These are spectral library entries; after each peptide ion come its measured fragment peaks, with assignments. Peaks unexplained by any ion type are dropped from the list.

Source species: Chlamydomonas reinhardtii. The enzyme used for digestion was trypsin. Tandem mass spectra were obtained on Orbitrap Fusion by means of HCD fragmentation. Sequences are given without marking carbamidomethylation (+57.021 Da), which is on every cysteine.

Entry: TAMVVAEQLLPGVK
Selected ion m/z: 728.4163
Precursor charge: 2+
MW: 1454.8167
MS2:
(145.0969, 196)[a2] (147.1129, 174)[y1] (173.0918, 186)[b2] (304.1319, 302)[b3] (375.2053, 178)[a4]
(400.2546, 999)[y4] (403.2009, 307)[b4] (513.3385, 198)[y5] (883.5224, 198)[y8] (954.5602, 647)[y9]
(1053.6309, 507)[y10] (1152.6986, 245)[y11]
//
Conf.: 0.99

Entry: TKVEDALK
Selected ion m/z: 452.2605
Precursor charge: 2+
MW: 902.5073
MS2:
(129.1022, 845)[y1-18] (130.0861, 159)[y1-17] (147.1126, 253)[y1] (212.1391, 126)[b2-18] (230.1496, 190)[b2]
(260.1964, 124)[y2] (329.2182, 92)[b3] (331.2332, 107)[y3] (344.1447, 94)[int VED] (401.7363, 82)[y7^2]
(415.1812, 167)[int VEDA] (443.2531, 66)[precursor-18^2] (446.2609, 87)[y4] (575.3029, 157)[y5] (674.3709, 999)[y6]
//
Conf.: 0.99

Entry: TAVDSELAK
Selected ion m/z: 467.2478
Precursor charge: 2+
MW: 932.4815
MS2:
(129.1021, 75)[y1-18] (130.0861, 72)[y1-17] (145.0972, 999)[a2] (147.1126, 128)[y1] (155.0811, 35)[b2-18]
(173.0921, 528)[b2] (187.1081, 24)[int VD-28] (215.1025, 60)[int VD] (217.0814, 36)[int SE] (218.1497, 122)[y2]
(272.1591, 34)[b3] (314.0975, 66)[int DSE-18] (330.1658, 101)[int SEL] (331.2334, 99)[y3] (332.1081, 98)[int DSE]
(381.2040, 38)[y7^2] (445.1922, 104)[int DSEL] (547.3079, 268)[y5] (662.3351, 651)[y6] (761.4034, 963)[y7]
(832.4417, 141)[y8]
//
Conf.: 0.99